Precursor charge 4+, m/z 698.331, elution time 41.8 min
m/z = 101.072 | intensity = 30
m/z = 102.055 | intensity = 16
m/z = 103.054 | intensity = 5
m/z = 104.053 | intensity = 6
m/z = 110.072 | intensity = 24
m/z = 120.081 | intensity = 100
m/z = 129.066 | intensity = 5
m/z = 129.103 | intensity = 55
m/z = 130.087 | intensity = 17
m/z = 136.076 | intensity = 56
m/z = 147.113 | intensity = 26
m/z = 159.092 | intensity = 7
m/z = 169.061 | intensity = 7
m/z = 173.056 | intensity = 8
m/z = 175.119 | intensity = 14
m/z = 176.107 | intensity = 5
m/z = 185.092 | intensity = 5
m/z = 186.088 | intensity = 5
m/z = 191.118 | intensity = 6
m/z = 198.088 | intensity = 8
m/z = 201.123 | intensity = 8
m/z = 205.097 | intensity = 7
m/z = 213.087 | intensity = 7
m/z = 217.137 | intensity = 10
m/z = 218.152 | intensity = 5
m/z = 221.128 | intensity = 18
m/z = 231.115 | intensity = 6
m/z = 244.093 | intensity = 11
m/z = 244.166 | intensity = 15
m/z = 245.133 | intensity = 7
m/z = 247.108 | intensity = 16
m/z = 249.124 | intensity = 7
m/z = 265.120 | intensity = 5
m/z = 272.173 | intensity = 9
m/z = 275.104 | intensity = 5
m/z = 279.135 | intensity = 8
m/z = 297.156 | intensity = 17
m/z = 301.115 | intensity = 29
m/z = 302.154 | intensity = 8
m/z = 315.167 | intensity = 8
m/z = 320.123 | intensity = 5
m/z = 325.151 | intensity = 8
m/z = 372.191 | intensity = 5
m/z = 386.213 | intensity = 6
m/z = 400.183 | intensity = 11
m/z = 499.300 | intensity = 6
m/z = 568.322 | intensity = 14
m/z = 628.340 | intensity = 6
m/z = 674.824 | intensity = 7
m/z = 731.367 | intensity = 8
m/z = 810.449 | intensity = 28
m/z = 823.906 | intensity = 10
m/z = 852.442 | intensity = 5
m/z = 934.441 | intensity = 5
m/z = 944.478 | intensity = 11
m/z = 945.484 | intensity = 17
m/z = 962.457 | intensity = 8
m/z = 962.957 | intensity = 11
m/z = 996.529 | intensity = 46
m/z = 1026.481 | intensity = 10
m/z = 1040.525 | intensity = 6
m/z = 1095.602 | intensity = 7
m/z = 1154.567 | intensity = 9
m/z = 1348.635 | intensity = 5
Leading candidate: EGGVFTFGAGGYGQLGHNSTSHEINPR via the M+1 peak
Confidence: 85%
Modifications: none; Molecular formula: C121H177N37O40; Monoisotopic mass: 2788.2954 Da; Explained intensity: 43%; Protein's organism: Homo sapiens
Interpreted peaks: immonium Q at 101.072 | a1 at 102.055 | immonium H at 110.072 | immonium F at 120.081 | immonium Y at 136.076 | b2-H2O at 169.061 | y1 at 175.119 | int GAG at 186.088 | b3 at 244.093 | y2 at 272.173 | b4-H2O at 325.151 | y3 at 386.213 | y4 at 499.300 | y5 at 628.340 | y12^2+ at 674.824 | y13^2+ at 731.367 | y15^2+ at 823.906 | y7 at 852.442 | y18^2+ at 962.457 | y18^2+ isotope at 962.957 | y20^2+ at 1026.481 | y9 at 1040.525 | y10 at 1154.567 | y12 at 1348.635

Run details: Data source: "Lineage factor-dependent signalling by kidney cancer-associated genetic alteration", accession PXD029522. Sample from Homo sapiens. Recorded for this sample: material: cells; health: clear cell renal cell carcinoma; treatment: anti-PAX8 pull-down. Protein cleavage by trypsin. Instrument: Q Exactive, HCD.